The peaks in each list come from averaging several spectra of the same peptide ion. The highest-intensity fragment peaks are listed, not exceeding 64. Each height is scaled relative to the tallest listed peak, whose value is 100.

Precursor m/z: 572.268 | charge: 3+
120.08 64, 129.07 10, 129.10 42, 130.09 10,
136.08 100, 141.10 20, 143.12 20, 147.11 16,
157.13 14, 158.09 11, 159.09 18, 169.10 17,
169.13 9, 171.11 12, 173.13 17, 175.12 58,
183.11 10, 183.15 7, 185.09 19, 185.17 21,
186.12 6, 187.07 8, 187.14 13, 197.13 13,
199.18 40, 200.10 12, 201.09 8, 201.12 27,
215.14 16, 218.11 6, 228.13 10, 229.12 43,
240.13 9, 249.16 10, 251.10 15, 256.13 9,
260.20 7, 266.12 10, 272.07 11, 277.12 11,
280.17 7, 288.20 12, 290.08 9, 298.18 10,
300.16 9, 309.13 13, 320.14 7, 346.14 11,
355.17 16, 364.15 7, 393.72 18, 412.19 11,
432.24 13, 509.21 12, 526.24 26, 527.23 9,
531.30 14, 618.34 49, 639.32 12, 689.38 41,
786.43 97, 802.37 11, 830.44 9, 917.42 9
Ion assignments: Imm-F (120.08) | Imm-Y (136.08) | internal PA-28 (141.10) | internal VA-28 (143.12) | y1-17 (158.09) | Imm-W (159.09) | internal PA (169.10) | internal VA (171.11) | y1 (175.12) | internal SY (251.10) | internal PAS (256.13) | b2-18 (272.07) | internal FE (277.12) | b2 (290.08) | internal FES-18 (346.14) | internal FES (364.15) | y7^2 (393.72) | y3 (432.24) | y4 (531.30) | y5 (618.34) | y6 (689.38) | y7 (786.43)
Sequences that fit: {"EC[Carbamidomethyl]FESYLPASVAWR": "very strong, 99%"}
PTMs: carbamidomethylation on C2; Calculated monoisotopic mass: 1713.7821 Da; Order taken from the database: E1-C2, F3-L7, A12-W13

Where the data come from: Sample source (organism): Escherichia coli. The technique used to fragment the peptides was HCD.